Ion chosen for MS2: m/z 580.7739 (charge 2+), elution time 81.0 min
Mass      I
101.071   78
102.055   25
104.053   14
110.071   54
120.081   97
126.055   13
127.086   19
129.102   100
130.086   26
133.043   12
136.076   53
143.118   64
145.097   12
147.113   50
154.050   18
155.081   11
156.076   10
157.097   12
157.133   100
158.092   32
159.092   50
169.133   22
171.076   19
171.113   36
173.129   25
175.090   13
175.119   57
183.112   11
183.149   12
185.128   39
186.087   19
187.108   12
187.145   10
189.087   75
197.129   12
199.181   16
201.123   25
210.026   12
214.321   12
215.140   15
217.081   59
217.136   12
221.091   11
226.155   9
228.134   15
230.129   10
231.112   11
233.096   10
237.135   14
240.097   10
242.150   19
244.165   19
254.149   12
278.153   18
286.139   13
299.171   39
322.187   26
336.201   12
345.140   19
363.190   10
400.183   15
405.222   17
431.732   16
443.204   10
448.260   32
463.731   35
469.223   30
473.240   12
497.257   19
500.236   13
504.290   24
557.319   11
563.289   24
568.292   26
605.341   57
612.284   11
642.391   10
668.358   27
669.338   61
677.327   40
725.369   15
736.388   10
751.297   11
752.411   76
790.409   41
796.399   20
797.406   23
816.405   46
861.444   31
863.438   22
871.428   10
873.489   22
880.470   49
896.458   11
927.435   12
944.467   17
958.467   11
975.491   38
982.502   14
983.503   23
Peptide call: SEQFTVM(ox)FR
Estimated confidence: 99%
Modifications: oxidation on M7; Elemental formula: C51H77N13O16S; Calculated monoisotopic mass: 1159.5332 Da; Mass error: +0.0 ppm; Intensity explained: 35%; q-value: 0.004; Measured neutral mass: 1159.533 Da; Order not fixed by the main ion series: S1-E2
Fragment annotation:
101.07	immonium Q
102.06	immonium E
104.05	immonium M
120.08	immonium F
158.09	y1-NH3
175.12	y1
189.09	a2
217.08	b2
322.19	y2
345.14	b3
405.22	y3-CH4SO
463.73	y7-H2O++
469.22	y3
504.29	y4-CH4SO
568.29	y4
605.34	y5-CH4SO
669.34	y5
752.41	y6-CH4SO
816.41	y6
880.47	y7-CH4SO
927.44	y7-NH3
944.47	y7

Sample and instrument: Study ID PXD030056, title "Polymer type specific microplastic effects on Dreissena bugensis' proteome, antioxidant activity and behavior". The sample under study is from Dreissena rostriformis bugensis. Quagga mussels (Dreissena bugensis) were exposed for nine days to microplastic particles of polyamide, polyethylene terephthalate, polystyrene or polylactic acid, or to ground mussel shell as a natural particle control. Behaviour, antioxidant enzyme activity and the digestive gland proteome were compared between exposure groups. Sample details: material: digestive gland. The digest was prepared with trypsin. Acquisition was done on Q Exactive HF-X.